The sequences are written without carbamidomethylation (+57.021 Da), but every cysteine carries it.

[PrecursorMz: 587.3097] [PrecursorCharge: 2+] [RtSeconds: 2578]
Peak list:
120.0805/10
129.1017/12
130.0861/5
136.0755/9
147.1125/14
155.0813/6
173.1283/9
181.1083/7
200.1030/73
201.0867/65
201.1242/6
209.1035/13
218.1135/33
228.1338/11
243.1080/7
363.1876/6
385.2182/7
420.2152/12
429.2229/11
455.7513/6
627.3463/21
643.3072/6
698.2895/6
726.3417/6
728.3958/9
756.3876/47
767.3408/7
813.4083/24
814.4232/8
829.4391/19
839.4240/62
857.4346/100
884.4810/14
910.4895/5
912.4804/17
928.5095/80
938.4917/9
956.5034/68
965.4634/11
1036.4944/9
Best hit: LDRLEETVQA - confident
Modified residues: none
Cleavages seen: 5 of 9
Source protein: Coronin-1A (CORO1A, P31146)
Protein positions: 451-460
Neutral mass: 1172.605 Da
Termini: one end was not made by the enzyme
Identified fragments: [(200.1030, "y2-H2O"), (201.0867, "y2-NH3"), (201.1242, "a2"), (218.1135, "y2"), (228.1338, "internal VQ"), (385.2182, "b3"), (420.2152, "b7-H2O++"), (429.2229, "b7++"), (627.3463, "b5"), (728.3958, "a6"), (756.3876, "b6"), (829.4391, "a7"), (839.4240, "b7-H2O"), (857.4346, "b7"), (928.5095, "a8"), (938.4917, "b8-H2O"), (956.5034, "b8")]

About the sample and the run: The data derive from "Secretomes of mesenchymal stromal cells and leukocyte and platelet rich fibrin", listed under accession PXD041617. This sample is of Homo sapiens origin. Experimental condition: material: L-PRF conditioned medium; extract: conditioned medium, 3 kDa ultrafiltration. Enzyme used for proteolysis: trypsin. The peptide ions were fragmented by HCD; the mass spectrometer was LTQ Orbitrap Elite.